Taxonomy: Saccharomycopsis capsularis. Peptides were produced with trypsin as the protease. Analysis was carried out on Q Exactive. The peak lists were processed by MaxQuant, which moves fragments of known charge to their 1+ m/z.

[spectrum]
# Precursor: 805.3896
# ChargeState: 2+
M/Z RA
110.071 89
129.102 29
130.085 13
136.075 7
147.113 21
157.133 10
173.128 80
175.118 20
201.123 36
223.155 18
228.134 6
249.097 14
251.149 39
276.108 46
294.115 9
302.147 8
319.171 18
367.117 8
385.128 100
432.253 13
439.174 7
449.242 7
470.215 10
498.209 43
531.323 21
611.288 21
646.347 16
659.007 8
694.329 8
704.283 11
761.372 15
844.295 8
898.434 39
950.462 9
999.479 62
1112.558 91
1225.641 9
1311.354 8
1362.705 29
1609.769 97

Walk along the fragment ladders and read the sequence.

The precursor ion (m/z 805.3896, charge 2+) has a neutral mass of 1608.765 Da.

y ions read from the C-terminal end; the starting point is water plus a proton (19.018):
y1 175.118: +156.100 = R
y3 319.171: +144.053 = a gap consistent with G + S
y4 432.253: +113.082 = L/I
y5 531.323: +99.070 = V
y6 646.347: +115.024 = D
y7 761.372: +115.025 = D
y8 898.434: +137.062 = H
y9 999.479: +101.045 = T
y10 1112.558: +113.079 = L/I
y11 1225.641: +113.083 = L/I
y12 1362.705: +137.064 = H
Intact peptide (MH+) less the final y ion: 247.07 = a gap consistent with C(+57.02) + S

Reading from the N-terminal end, the b series starts at a proton (1.007):
b? 385.128: +384.121 = a gap, left open
b? 498.209: +113.081 = L/I
b? 611.288: +113.079 = L/I

These steps get as far as <gap 247.07>HLLTHDDVL<gap 144.053>R, leaving the gaps open. I and L are not distinguished.

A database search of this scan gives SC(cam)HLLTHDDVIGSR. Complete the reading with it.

247.07: SC(cam), 247.063 by calculation
144.053: GS, 144.053 by calculation
The peptide's calculated mass is 1608.768 Da.

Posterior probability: 99%
Peak labels: 110.071 (immonium H) | 175.118 (y1) | 223.155 (internal HL-CO) | 251.149 (internal HL) | 302.147 (y3-NH3) | 319.171 (y3) | 367.117 (b3-H2O) | 385.128 (b3) | 432.253 (y4) | 470.215 (a4) | 498.209 (b4) | 531.323 (y5) | 611.288 (b5) | 646.347 (y6) | 694.329 (b6-H2O) | 761.372 (y7) | 898.434 (y8) | 999.479 (y9) | 1112.558 (y10) | 1225.641 (y11) | 1362.705 (y12) | 1609.769 (precursor)